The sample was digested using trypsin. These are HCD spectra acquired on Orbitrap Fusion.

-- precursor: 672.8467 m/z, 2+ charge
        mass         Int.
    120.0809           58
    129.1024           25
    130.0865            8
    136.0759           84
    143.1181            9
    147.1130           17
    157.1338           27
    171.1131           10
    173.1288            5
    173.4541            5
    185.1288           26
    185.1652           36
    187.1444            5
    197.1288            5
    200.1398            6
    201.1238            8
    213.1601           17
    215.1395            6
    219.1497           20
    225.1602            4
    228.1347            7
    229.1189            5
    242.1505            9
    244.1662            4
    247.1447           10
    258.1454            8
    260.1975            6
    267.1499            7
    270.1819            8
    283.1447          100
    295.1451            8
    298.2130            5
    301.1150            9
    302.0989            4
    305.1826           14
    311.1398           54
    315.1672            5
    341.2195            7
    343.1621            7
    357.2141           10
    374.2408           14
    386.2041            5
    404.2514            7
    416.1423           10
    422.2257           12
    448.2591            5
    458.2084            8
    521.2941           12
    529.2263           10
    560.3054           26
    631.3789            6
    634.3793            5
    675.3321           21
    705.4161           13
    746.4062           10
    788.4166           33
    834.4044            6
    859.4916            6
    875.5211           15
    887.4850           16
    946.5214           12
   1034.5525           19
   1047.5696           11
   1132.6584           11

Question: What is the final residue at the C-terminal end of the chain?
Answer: K, that is, lysine.

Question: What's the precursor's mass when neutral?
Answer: 1343.679 Da = 2 × (m/z − 1.00728).

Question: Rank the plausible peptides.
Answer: YFFVLDGENIK [confident]

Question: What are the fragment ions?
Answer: 147.1130 (y1 +K); 260.1975 (y2 +I); 374.2408 (y3 +N); 560.3054 (y5 +GE); 675.3321 (y6 +D); 788.4166 (y7 +L); 887.4850 (y8 +V); 1034.5525 (y9 +F); 311.1398 (b2 +YF); 458.2084 (b3 +F); 129.1024 (y1-18); 130.0865 (y1-17); 357.2141 (y3-17); 283.1447 (a2); 185.1652 (internal VL-28); 200.1398 (internal NI-28); 201.1238 (internal LD-28); 213.1601 (internal VL); 219.1497 (internal FV-28); 228.1347 (internal NI); 229.1189 (internal LD); 247.1447 (internal FV); 267.1499 (internal FF-28); 295.1451 (internal FF); 301.1150 (internal GEN); 302.0989 (internal DGE); 416.1423 (internal DGEN); 120.0809 (F immonium); 136.0759 (Y immonium)
Looks chimeric with: ALLTSIDNLVSAK/2 at m/z 672.89, with 185.1288 (b2); 298.2130 (b3); 305.1826 (y3); 404.2514 (y4); 631.3789 (y6); 746.4062 (y7); 859.4916 (y8); 946.5214 (y9); 1047.5696 (y10)